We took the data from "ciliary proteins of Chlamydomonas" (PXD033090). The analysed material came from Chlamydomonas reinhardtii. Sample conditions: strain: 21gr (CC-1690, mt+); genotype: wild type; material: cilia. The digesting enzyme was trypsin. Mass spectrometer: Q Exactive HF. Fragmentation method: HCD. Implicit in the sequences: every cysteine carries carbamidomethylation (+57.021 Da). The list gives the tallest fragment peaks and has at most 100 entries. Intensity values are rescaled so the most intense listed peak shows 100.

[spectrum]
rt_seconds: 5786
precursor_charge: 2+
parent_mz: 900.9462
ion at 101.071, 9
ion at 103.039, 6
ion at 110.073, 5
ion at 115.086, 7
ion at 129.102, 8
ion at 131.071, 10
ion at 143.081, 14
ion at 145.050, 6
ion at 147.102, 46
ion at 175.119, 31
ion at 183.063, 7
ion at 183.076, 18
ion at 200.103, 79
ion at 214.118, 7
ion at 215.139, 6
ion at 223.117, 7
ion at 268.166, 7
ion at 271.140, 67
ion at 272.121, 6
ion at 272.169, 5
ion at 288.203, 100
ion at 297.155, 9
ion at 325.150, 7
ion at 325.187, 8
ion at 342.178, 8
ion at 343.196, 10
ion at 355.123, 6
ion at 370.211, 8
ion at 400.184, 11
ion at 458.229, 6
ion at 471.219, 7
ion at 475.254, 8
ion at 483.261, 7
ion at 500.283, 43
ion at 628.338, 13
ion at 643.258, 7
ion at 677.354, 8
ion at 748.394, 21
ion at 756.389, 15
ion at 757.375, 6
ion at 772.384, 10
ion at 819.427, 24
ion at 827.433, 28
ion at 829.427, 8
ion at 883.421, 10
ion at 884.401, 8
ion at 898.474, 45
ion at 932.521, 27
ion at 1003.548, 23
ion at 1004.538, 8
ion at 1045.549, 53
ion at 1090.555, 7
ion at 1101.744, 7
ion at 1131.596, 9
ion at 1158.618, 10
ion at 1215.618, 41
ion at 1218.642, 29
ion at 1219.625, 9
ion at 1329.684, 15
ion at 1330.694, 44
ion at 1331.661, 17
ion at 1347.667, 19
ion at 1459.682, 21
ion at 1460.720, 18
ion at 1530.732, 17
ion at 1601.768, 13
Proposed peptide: AQAAEDGLFAAQQPDLR (0.99)
Modified residues: none; Formula: C77H121N23O27; Calculated monoisotopic mass: 1799.8802 Da; Precursor mass error: -1.3 ppm; Share of listed intensity explained: 56%; Cleavages seen: 13 of 16; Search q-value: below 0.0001; Residues whose order the peaks leave open: A1-Q2, D6-G7, P14-D15
Explained peaks:
* 101.071 = Imm-Q
* 115.086 = int(AA-CO)
* 143.081 = int(AA)
* 175.119 = y1+
* 183.076 = b2-NH3+
* 200.103 = b2+
* 271.140 = b3+
* 288.203 = y2+
* 325.150 = b4-NH3+
* 342.178 = b4+
* 400.184 = int(QAAE)
* 471.219 = b5+
* 483.261 = y4-NH3+
* 500.283 = y4+
* 628.338 = y5+
* 643.258 = b7+
* 756.389 = y6+
* 757.375 = y14-NH3++
* 827.433 = y7+
* 898.474 = y8+
* 1045.549 = y9+
* 1158.618 = y10+
* 1330.694 = y12+
* 1530.732 = y14+
* 1601.768 = y15+